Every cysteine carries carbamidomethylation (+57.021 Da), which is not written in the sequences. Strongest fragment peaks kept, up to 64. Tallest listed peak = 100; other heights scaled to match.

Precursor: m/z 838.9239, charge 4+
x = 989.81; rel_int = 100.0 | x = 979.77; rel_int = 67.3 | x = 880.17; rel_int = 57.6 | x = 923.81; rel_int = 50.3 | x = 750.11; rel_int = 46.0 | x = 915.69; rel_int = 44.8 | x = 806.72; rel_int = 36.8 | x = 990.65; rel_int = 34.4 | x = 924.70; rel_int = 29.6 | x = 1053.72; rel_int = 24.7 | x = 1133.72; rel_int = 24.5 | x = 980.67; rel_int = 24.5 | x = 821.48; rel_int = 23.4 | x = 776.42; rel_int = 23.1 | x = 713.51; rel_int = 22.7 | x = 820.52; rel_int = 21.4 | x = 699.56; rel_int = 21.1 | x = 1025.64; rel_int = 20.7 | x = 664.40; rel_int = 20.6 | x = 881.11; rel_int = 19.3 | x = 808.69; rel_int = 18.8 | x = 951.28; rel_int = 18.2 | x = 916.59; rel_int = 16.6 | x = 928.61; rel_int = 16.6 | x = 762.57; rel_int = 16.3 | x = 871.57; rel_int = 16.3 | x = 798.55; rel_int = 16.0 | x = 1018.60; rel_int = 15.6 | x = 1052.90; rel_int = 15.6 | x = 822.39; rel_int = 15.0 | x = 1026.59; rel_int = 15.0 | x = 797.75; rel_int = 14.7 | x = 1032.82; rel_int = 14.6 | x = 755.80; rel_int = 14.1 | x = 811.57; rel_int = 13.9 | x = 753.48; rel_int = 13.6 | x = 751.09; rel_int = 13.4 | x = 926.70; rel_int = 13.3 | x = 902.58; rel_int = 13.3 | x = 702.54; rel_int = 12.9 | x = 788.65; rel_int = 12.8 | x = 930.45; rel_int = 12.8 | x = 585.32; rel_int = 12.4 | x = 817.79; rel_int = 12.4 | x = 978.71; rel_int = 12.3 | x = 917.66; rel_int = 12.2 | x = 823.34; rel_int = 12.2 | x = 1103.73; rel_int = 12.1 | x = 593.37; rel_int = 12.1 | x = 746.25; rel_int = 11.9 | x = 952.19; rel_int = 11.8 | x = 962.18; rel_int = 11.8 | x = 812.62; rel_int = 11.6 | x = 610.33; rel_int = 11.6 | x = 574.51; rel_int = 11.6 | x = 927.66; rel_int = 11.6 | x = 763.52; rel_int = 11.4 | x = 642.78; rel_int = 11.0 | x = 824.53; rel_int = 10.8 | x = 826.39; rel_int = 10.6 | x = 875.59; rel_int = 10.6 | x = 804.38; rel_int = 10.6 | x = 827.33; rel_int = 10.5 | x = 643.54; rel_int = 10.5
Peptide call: GVTEPTPTFSACFGAAFLTLHPTQYAEVLVK
Chance of being right: 99%
Mods: only the fixed ones
Formula: C155H234N36O45S
Calculated mass: 3351.6850 Da
Precursor mass error: -5.5 ppm
Share of listed intensity explained: 36%
Bond coverage: 10 of 30
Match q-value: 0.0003
Fragment matches: 585.32 b6, 762.57 b15++, 806.72 y14++, 821.48 y7, 822.39 y7 iso1, 880.17 y15++, 915.69 y16++, 923.81 y25+++, 930.45 b9, 978.71 b19++, 979.77 y18++, 989.81 y27+++, 1103.73 b21++

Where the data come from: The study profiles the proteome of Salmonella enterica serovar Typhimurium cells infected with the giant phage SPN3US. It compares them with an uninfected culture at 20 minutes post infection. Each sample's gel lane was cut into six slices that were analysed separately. Proteolytic enzyme: trypsin. The measurements were made on LTQ Orbitrap Velos. Expect fragment mass errors of up to 0.5 m/z.